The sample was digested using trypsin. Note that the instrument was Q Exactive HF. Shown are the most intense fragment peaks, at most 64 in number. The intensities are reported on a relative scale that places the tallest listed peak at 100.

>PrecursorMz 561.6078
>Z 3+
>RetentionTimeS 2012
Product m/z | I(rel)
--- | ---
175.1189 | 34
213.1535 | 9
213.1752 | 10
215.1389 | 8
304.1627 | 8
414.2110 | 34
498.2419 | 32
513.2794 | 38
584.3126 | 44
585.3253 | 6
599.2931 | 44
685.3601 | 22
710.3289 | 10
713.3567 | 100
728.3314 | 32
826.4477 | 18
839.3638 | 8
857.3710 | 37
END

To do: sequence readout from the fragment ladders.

Precursor m/z 561.6078 at 3+ works out to 1681.802 Da neutral mass.

y ions: C-terminus first, starting mass water plus a proton (19.018):
y1 175.1189: +156.1011 = R
y2 304.1627: +129.0438 = E
y4 498.2419: +194.0792 = a gap, perhaps G + H
y5 599.2931: +101.0512 = T
y6 728.3314: +129.0383 = E
y7 857.3710: +129.0396 = E
MH+ exceeds the last y ion by 825.44, corresponding to a gap that this step does not resolve

b series, reading in from the N-terminus, initial value a proton (1.007):
b ion 414.2110: +413.2037 = a gap that this step does not resolve
b ion 513.2794: +99.0684 = V
b ion 584.3126: +71.0332 = A
b ion 713.3567: +129.0441 = E
b ion 826.4477: +113.0910 = L/I

What the steps support is <413.2037>VAELEET<194.0792>ER; they leave the rest open. Each L may be isoleucine.

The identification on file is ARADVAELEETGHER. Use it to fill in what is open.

The gap of 413.2037 is ARAD, calculated 413.202.
The gap of 194.0792 is GH, calculated 194.080.
Calculated mass 1681.802 Da; observed 1681.802 Da.

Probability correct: 0.99
Fragment matches: 175.1189 y(1), 304.1627 y(2), 498.2419 y(4), 599.2931 y(5), 728.3314 y(6), 857.3710 y(7), 414.2110 b(4), 513.2794 b(5), 584.3126 b(6), 713.3567 b(7), 826.4477 b(8), 710.3289 y(6)-H2O, 839.3638 y(7)-H2O, 685.3601 a(7)